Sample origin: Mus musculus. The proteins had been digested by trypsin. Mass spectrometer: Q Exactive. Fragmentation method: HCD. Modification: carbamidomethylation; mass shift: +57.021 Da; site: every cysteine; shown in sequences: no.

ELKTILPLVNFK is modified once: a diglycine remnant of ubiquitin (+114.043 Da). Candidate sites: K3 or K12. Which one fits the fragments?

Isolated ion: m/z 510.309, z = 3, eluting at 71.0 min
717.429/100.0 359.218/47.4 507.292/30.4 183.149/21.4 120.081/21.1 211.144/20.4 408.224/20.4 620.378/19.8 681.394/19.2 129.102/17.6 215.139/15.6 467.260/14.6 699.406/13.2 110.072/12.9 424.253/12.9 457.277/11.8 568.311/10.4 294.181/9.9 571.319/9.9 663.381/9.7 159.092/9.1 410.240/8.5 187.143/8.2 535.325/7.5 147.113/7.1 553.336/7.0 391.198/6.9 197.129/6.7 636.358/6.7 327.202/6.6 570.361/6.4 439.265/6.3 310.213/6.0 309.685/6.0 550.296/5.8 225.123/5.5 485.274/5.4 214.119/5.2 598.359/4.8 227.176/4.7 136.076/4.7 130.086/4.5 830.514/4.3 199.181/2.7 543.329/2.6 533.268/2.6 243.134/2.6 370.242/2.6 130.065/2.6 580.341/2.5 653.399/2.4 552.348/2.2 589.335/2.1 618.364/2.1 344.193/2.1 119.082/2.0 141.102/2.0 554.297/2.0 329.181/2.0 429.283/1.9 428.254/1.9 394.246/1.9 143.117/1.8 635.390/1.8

The observation of y6^2 at 359.218, y4 at 507.292 and y6 at 717.429 is consistent with K3 and inconsistent with K12. The site is K3: ELK[GG]TILPLVNFK.

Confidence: 99%
Ion assignments: 147.113 [y1 +K]; 294.181 [y2 +F]; 408.224 [y3 +N]; 507.292 [y4 +V]; 620.378 [y5 +L]; 717.429 [y6 +P]; 359.218 [y6^2]; 830.514 [y7 +L]; 243.134 [b2 +EL]; 485.274 [b3 +K[GG]]; 699.406 [b5 +TI]; 129.102 [y1-H2O]; 130.086 [y1-NH3]; 391.198 [y3-NH3]; 225.123 [b2-H2O]; 467.260 [b3-H2O]; 568.311 [b4-H2O]; 681.394 [b5-H2O]; 552.348 [b9-H2O^2]; 215.139 [a2]; 457.277 [a3]; 183.149 [int. LP-CO]; 199.181 [int. IL-CO]; 211.144 [int. LP]; 214.119 [int. VN]; 227.176 [int. IL]; 310.213 [int. PLV]; 327.202 [int. LVN]; 344.193 [int. K[GG]T]; 424.253 [int. PLVN]; 570.361 [int. LK[GG]TI]; 120.081 [imm(F)]